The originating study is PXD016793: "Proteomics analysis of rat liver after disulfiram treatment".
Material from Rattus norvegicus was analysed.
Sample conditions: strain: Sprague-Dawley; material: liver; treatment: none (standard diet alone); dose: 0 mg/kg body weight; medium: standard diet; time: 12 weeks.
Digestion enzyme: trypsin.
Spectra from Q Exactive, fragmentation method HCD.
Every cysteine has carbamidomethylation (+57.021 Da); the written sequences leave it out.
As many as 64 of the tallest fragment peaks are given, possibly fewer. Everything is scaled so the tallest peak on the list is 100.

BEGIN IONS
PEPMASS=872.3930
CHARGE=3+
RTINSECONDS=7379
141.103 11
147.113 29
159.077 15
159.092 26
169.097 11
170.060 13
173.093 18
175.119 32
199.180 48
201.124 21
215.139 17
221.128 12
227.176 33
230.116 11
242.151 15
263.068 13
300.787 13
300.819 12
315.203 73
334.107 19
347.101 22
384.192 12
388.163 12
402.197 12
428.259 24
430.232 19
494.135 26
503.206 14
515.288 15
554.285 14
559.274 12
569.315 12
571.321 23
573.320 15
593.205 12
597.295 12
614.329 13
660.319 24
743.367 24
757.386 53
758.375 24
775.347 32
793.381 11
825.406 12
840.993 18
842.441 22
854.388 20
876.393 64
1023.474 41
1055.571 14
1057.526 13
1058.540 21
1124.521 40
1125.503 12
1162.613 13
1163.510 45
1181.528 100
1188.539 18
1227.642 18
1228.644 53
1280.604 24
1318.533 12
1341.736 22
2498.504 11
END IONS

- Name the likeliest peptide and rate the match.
  LLSNWEVCADM[+15.9949]VGTFTDTEDPAK (confident, 99%)

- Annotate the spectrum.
  - y11, 1181.528
- y3, 315.203
- y8, 876.393
- a2, 199.180
- y11-H2O, 1163.510
- y9, 1023.474
- y10, 1124.521
- b2, 227.176
- y7, 775.347
- y1, 147.113
- imm W, 159.092
- internal CADM[+15.9949], 494.135
- y6, 660.319
- b6, 743.367
- y12, 1280.604
- internal CAD, 347.101
- b7, 842.441
- y2-NH3, 201.124
- y4, 430.232
- internal ADM[+15.9949], 334.107
- b10, 1188.539
- internal GT, 159.077
- b5, 614.329
- internal DM[+15.9949], 263.068
- b5-NH3, 597.295
- y5, 559.274
- b11-NH3, 1318.533
- b7-NH3, 825.406
- internal SNW, 388.163
- internal PA, 169.097
- internal PA-CO, 141.103

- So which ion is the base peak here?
  The ion at m/z 1181.528 is y11, corresponding to the last 11 residues (GTFTDTEDPAK), charge 1+.

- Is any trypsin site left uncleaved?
  No, none.

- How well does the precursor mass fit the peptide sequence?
  A theoretical m/z of 872.3929 puts the error at +0.2 ppm.

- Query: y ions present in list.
  y1, y3, y4, y5, y6, y7, y8, y9, y10, y11 and y12.